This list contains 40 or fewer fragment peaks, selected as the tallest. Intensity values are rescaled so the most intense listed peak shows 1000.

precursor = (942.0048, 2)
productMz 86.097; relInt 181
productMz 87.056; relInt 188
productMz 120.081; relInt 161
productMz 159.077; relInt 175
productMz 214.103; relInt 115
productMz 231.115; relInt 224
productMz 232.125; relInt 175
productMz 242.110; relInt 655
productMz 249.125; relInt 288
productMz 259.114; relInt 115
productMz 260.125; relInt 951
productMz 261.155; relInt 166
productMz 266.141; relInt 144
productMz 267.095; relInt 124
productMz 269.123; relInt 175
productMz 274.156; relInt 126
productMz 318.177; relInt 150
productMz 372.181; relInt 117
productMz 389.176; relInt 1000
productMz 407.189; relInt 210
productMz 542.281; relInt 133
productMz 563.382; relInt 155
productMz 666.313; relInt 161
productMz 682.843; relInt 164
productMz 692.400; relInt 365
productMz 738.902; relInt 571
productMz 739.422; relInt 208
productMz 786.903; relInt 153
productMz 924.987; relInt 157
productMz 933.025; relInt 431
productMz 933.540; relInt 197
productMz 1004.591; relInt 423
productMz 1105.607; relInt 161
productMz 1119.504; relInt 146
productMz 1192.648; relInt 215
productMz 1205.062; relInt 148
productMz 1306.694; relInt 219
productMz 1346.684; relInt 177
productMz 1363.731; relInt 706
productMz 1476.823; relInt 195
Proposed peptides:
- SATFIGNSTAIQELFKR | almost certain, 99%
Modifications: none | Elemental formula: C84H135N23O26 | Error: +0.1 ppm | Intensity explained: 80% | Precursor neutral mass: 1881.995 Da | Cleavage: one end was not made by the enzyme
Interpreted peaks: y4 = 563.382, y5 = 692.400, y7 = 933.540, y8 = 1004.591, y9 = 1105.607, y10 = 1192.648, y11 = 1306.694, y12 = 1363.731, y13 = 1476.823, y13 2+ = 738.902, b2 = 159.077, b3 = 260.125, b4 = 407.189, y12-NH3 = 1346.684, b3-H2O = 242.110, b4-H2O = 389.176, a3 = 232.125, precursor-H2O 2+ = 933.025, int TF-H2O = 231.115, int TF = 249.125, int FI = 261.155, int FIG = 318.177, int IGNS = 372.181, imm. L/I = 86.097, imm. N = 87.056, imm. F = 120.081

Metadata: Sample origin: Apis mellifera. Conditions of this sample: material: sperm; time: adult male, 2-3 weeks after emergence; method: MudPIT, strong cation exchange then C18, Agilent QTOF. The proteins had been digested by trypsin.